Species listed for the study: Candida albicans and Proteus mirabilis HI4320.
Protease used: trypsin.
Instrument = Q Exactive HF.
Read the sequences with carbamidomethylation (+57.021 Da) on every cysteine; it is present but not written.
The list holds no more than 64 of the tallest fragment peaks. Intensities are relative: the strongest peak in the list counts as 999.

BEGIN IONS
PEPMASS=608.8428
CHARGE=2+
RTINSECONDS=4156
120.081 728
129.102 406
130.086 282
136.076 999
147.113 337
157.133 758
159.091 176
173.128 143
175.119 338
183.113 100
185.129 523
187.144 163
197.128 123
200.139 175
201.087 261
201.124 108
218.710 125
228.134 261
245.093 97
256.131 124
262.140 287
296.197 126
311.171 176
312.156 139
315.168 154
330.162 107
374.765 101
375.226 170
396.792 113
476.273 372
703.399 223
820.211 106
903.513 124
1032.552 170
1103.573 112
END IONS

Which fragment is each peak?
129.102,y1-H2O
130.086,y1-NH3
147.113,y1
157.133,a2
185.129,b2
262.140,y2
315.168,internal SIN
375.226,y3
476.273,y4
703.399,y6
903.513,y8
1032.552,y9

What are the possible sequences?
IAESINITLDK (99%)